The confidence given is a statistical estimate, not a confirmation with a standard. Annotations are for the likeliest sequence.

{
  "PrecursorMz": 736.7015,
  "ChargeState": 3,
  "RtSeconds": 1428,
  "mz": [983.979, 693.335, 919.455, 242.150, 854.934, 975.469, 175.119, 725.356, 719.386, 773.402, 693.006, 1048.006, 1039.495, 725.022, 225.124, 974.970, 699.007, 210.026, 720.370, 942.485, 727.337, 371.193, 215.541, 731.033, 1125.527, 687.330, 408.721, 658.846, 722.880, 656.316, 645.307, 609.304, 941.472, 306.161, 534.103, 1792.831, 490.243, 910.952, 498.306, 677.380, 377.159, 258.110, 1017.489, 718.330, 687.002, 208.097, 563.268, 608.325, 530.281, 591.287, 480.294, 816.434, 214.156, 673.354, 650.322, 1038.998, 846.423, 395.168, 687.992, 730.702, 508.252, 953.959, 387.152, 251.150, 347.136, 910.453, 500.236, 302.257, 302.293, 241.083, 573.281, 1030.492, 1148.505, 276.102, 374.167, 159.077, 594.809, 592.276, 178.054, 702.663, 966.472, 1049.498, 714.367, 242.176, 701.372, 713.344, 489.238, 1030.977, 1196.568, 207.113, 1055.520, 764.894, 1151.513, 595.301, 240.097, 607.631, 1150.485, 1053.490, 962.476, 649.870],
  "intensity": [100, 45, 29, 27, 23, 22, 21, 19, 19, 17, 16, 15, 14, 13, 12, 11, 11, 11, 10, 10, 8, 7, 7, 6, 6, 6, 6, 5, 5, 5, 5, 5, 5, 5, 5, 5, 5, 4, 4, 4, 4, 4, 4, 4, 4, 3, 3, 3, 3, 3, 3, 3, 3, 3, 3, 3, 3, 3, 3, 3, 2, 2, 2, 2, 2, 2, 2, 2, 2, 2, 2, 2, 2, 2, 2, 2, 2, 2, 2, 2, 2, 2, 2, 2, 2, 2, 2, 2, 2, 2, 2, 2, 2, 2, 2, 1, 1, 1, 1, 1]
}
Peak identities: 175.119 (y1 +R), 816.434 (y6), 408.721 (y6(2+)), 530.281 (y8(2+) +KD), 658.846 (y10(2+) +KE), 722.880 (y11(2+) +Q), 773.402 (y12(2+) +T), 854.934 (y13(2+) +Y), 919.455 (y14(2+) +E), 983.979 (y15(2+) +E), 1048.006 (y16(2+) +Q), 699.007 (y16(3+)), 242.150 (b2 +IQ), 371.193 (b3 +E), 500.236 (b4 +E), 1017.489 (b16(2+)), 714.367 (y11-17(2+)), 764.894 (y12-17(2+)), 846.423 (y13-17(2+)), 910.453 (y14-18(2+)), 974.970 (y15-18(2+)), 975.469 (y15-17(2+)), 1038.998 (y16-18(2+)), 1039.495 (y16-17(2+)), 225.124 (b2-17), 214.156 (a2), 730.702 (precursor-18(3+)), 731.033 (precursor-17(3+)), 240.097 (internal QE-18), 258.110 (internal QE), 387.152 (internal QEE), 910.952 (y14-18(2+) isotope)
What it could be:
1) IQEEYTQKEKDREIQDR (very strong, 99%)
Elemental formula: C92H150N28O35
Explained intensity: 54%
Cleavages seen: 10 of 16
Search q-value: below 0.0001
Protein match: Uncharacterized protein (Esi_0062_0090, D8LR53)
Position in protein: 50-66
Protein's organism: Ectocarpus siliculosus
Precursor neutral mass: 2207.083 Da
Order not fixed by the main ion series: K8-E9, K10-D11, R12-D16

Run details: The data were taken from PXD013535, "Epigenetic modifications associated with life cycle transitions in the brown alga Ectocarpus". Species sampled: Ectocarpus siliculosus. Sample conditions: strain: Ec32; material: histones from isolated nuclei; extract: acid-extracted histones, SDS-PAGE gel band, protease digest. Cleaved with trypsin. Mass spectrometer: Q Exactive HF-X. Fragmentation method: HCD.